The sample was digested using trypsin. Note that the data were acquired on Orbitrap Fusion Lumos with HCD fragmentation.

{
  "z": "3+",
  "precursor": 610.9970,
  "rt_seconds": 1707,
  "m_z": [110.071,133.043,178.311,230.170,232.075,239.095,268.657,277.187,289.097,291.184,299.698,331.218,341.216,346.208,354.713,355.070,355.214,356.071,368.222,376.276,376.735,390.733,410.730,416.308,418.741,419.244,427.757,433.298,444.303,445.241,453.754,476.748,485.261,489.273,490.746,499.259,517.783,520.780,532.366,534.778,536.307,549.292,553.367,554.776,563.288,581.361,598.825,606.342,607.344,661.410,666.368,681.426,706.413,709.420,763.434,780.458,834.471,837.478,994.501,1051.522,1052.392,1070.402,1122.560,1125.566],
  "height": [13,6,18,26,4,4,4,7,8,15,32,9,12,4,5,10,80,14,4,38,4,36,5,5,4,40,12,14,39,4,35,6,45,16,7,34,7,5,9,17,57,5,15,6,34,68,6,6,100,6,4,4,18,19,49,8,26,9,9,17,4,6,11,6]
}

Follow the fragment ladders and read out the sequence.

The 3+ precursor at m/z 610.9970 corresponds to a neutral mass of 1829.969 Da.

y fragments, read from the C-terminus, starting with one water and one proton (19.018):
y1 376.276: +357.258 = K(+229.16)
y2 536.307: +160.031 = C(+57.02)
y3 607.344: +71.037 = A
y4 706.413: +99.069 = V
y5 763.434: +57.021 = G
y6 834.471: +71.037 = A
y7 994.501: +160.030 = C(+57.02)
y8 1051.522: +57.021 = G
y9 1122.560: +71.038 = A
Last y -> MH+ (whole peptide): 708.42 = an unresolved gap

In the b series, reading runs from the N-terminus and begins at a proton (1.007):
b1 331.218: +330.211 = T with the terminal +229.16
b2 444.303: +113.085 = L/I
b3 581.361: +137.058 = H
b4 709.420: +128.059 = Q
b5 780.458: +71.038 = A
b6 837.478: +57.020 = G
b ion 1125.566: +288.088 = a gap, perhaps C(+57.02) + Q

The matched sequence, [TMT6plex]-TLHQAGC[Carbamidomethyl]AGVAC[Carbamidomethyl]K[TMT6plex], has a theoretical mass of 1829.965 Da. The mass differences alone cannot distinguish L from I.

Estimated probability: 99%
Matched peaks: 110.07 -> imm H, 133.04 -> imm C(cam), 230.17 -> intact tag, 232.08 -> internal C[Carbamidomethyl]A, 268.66 -> y2^2+, 289.10 -> internal AGC[Carbamidomethyl], 291.18 -> b3^2+, 331.22 -> b1, 346.21 -> b4-H2O^2+, 355.21 -> b4^2+, 376.28 -> y1, 390.73 -> b5^2+, 410.73 -> b6-NH3^2+, 416.31 -> a2, 419.24 -> b6^2+, 444.30 -> b2, 490.75 -> b7-NH3^2+, 499.26 -> b7^2+, 534.78 -> b8^2+, 536.31 -> y2, 553.37 -> a3, 554.78 -> b9-NH3^2+, 563.29 -> b9^2+, 581.36 -> b3, 607.34 -> y3, 681.43 -> a4, 706.41 -> y4, 709.42 -> b4, 763.43 -> y5, 780.46 -> b5, 834.47 -> y6, 837.48 -> b6, 994.50 -> y7, 1051.52 -> y8, 1122.56 -> y9, 1125.57 -> b9